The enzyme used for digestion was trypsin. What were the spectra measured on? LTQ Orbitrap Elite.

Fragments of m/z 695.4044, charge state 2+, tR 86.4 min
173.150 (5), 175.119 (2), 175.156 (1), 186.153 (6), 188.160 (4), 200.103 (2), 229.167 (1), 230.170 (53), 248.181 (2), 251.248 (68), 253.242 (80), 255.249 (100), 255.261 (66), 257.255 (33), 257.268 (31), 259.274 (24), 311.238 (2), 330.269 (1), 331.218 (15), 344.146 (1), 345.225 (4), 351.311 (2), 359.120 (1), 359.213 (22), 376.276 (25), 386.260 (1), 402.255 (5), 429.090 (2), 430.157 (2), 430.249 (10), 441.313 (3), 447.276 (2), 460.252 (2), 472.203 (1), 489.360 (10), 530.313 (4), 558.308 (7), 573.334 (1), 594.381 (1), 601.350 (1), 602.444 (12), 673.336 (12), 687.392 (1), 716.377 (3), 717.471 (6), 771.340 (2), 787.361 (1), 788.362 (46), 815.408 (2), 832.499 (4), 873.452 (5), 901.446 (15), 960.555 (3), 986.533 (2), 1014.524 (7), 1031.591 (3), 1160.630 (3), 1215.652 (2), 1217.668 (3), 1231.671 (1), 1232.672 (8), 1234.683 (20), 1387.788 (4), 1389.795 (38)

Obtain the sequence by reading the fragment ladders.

With m/z 695.4044 and charge 2+, the precursor has a neutral mass of 1388.794 Da.

Reading from the C-terminal end, the y series starts at water plus a proton (19.018):
y1 376.276: +357.258 = K(+229.16)
y2 489.360: +113.084 = L/I
y3 602.444: +113.084 = L/I
y4 717.471: +115.027 = D
y5 832.499: +115.028 = D
y6 960.555: +128.056 = Q
y7 1031.591: +71.036 = A
From the last y ion to the intact peptide (MH+): 358.21 = E with the terminal +229.16

b series, read from the N-terminus, beginning at a proton (1.007):
b1 359.213: +358.206 = E with the terminal +229.16
b2 430.249: +71.036 = A
b3 558.308: +128.059 = Q
b4 673.336: +115.028 = D
b5 788.362: +115.026 = D
b6 901.446: +113.084 = L/I
b7 1014.524: +113.078 = L/I
The whole peptide (MH+ - H2O) lies 357.27 above the last b ion, matching K(+229.16)

Spectrum assigned to [TMT6plex]-EAQDDLIK[TMT6plex] (calc. 1388.792 Da). The mass differences alone cannot distinguish L from I.

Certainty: 0.99
Peak assignments: 230.170: cleaved tag, 331.218: a1, 344.146: int DDL, 359.120: int QDD, 359.213: b1, 376.276: y1, 402.255: a2, 430.157: int AQDD, 430.249: b2, 472.203: int QDDL, 489.360: y2, 530.313: a3, 558.308: b3, 602.444: y3, 673.336: b4, 717.471: y4, 771.340: b5-NH3, 788.362: b5, 832.499: y5, 873.452: a6, 901.446: b6, 960.555: y6, 986.533: a7, 1014.524: b7, 1031.591: y7, 1389.795: p